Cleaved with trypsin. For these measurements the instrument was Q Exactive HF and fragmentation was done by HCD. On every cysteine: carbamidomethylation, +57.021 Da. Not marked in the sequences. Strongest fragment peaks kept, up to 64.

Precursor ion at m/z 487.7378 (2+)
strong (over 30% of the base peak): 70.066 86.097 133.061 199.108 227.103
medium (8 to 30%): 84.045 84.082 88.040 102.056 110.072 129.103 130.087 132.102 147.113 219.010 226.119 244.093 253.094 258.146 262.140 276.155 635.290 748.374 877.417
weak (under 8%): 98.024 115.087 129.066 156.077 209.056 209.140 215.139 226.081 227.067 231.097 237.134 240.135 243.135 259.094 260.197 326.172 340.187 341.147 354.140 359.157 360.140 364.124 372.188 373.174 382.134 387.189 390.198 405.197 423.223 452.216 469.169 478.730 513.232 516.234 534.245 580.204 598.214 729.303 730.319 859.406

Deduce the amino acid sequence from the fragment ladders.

Taking the precursor at m/z 487.7378 with its charge of 2+, we get a neutral mass of 973.461 Da.

y series from the C-terminal end, starting value H2O + H+ (19.018):
y1 147.113: +128.095 = K
y2 276.155: +129.042 = E
y3 405.197: +129.042 = E
y4 534.245: +129.048 = E
y5 635.290: +101.045 = T
y6 748.374: +113.084 = L/I
y7 877.417: +129.043 = E
Going from the last y ion to the whole peptide (MH+): 97.05 = P

The b series is read from the N-terminus and starts from a proton (1.007):
b2 227.103: +226.096 = a gap that could be E + P
b3 340.187: +113.084 = L/I

Peptide matched to the spectrum: PELTEEEK, computed mass 973.460 Da. The mass differences alone cannot distinguish L from I.

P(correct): 99%
Peak annotations: 70.066 is imm P | 84.045 is imm E-H2O | 84.082 is imm K-NH3 | 86.097 is imm L/I | 102.056 is imm E | 129.103 is y1-H2O | 130.087 is y1-NH3 | 147.113 is y1 | 199.108 is a2 | 215.139 is int LT | 227.103 is b2 | 231.097 is int TE | 243.135 is int EL | 258.146 is y2-H2O | 259.094 is int EE | 276.155 is y2 | 340.187 is b3 | 360.140 is int TEE | 387.189 is y3-H2O | 405.197 is y3 | 423.223 is b4-H2O | 478.730 is parent-H2O++ | 516.234 is y4-H2O | 534.245 is y4 | 635.290 is y5 | 748.374 is y6 | 859.406 is y7-H2O | 877.417 is y7